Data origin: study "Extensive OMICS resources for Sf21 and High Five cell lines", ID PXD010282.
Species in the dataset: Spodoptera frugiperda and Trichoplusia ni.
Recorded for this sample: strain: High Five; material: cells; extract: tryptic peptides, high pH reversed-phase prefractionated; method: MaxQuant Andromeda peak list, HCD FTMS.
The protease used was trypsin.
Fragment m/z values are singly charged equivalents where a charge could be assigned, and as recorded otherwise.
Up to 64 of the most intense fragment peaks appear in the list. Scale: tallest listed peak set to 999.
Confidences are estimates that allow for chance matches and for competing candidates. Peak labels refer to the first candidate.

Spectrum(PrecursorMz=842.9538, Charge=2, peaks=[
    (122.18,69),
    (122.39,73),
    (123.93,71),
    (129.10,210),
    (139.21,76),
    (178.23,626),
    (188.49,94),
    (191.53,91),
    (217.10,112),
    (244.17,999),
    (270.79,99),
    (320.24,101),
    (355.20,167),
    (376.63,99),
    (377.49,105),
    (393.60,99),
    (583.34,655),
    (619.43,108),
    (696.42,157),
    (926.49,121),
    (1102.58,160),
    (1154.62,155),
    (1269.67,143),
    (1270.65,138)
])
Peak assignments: 129.10 -> y1-H2O, 244.17 -> y2, 355.20 -> y3-H2O, 583.34 -> y5, 696.42 -> y6, 1102.58 -> b10, 1154.62 -> y10, 1269.67 -> y11
Hits: {"VSTKDDLETLPIEPK": "90%"}
Precursor error: -0.0 ppm
Matched intensity: 56%
Cleavages seen: 5 of 14
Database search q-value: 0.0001
From protein: Uncharacterized protein LOC113494674 (LOC113494674, A0A7E5VKN5)
Protein positions: 335-349
Taxon: Trichoplusia ni